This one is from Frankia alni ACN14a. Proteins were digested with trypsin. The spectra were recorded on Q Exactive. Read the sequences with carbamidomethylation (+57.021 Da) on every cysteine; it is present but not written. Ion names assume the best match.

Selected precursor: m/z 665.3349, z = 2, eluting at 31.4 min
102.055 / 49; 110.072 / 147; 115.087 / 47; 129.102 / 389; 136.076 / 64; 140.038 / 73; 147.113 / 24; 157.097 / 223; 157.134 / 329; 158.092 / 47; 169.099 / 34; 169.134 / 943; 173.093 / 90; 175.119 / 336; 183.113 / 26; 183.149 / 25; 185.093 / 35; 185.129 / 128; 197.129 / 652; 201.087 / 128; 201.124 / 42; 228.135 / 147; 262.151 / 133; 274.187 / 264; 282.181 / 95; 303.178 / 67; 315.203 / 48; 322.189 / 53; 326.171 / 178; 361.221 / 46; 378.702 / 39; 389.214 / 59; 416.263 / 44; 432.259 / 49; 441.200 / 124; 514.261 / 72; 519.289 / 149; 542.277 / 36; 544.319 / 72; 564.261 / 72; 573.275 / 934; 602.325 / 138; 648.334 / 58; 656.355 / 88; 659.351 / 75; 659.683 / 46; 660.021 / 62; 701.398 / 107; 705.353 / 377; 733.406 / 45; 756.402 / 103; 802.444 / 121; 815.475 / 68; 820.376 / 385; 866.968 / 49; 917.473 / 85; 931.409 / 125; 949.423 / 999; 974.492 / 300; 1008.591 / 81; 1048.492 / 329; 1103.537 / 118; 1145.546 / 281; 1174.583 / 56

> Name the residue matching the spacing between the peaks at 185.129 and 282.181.
The two peaks differ by 97.052; this matches proline (P), residue mass 97.053.

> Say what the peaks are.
[(102.055, "imm E"), (157.134, "a2"), (158.092, "y1-NH3"), (169.134, "int. PV-CO"), (175.119, "y1"), (185.129, "b2"), (197.129, "int. PV"), (262.151, "y2"), (282.181, "b3"), (326.171, "int. PVE"), (361.221, "y3"), (432.259, "y4"), (441.200, "int. PVED"), (519.289, "y5"), (573.275, "y11 2+"), (648.334, "y6"), (705.353, "y7"), (820.376, "y8"), (931.409, "y9-H2O"), (949.423, "y9"), (1048.492, "y10"), (1145.546, "y11")]

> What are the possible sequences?
ALPVEDGESAVSR (secure, 99%)
Probably mixed in: GVAEGDTVNVDVR (2+, m/z 665.83): b2 157.097, b3 228.135, y2 274.187, y3 389.214, y5 602.325, y6 701.398, y7 802.444, y8 917.473, y9 974.492, y10 1103.537